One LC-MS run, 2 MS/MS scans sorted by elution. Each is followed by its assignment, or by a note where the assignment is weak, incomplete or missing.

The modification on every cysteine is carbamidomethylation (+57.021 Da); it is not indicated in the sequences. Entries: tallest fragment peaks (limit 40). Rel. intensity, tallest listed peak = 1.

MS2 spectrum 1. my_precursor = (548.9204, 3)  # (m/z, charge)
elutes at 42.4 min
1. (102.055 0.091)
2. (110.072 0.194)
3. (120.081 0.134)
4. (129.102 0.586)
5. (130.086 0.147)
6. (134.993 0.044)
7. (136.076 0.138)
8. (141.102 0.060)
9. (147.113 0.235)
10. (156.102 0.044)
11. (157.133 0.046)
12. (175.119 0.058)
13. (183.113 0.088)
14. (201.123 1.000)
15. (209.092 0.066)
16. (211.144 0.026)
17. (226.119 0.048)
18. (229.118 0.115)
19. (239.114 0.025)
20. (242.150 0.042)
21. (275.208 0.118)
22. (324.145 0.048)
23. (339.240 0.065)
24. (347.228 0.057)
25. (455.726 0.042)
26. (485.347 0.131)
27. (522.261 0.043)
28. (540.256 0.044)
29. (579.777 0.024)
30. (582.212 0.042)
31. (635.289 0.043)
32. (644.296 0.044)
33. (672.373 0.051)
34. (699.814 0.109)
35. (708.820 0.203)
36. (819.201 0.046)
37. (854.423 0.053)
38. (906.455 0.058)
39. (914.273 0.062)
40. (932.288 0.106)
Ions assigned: no ion series assigned
Proposed peptide: not identified

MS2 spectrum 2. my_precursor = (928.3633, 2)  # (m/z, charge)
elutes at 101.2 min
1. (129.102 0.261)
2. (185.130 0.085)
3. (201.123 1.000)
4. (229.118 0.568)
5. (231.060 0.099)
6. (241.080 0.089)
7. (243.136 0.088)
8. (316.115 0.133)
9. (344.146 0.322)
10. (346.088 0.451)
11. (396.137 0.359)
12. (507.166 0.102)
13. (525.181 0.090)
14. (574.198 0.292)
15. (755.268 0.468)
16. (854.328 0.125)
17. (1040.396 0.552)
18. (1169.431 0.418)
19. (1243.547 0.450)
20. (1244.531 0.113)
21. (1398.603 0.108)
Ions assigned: no ion series assigned
Proposed peptide: no confident match

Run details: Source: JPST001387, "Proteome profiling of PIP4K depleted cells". The sample comes from Homo sapiens. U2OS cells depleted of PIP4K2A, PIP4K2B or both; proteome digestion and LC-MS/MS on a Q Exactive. The sample: strain: U2OS; material: cells. Proteins were digested with trypsin. The instrument was Q Exactive.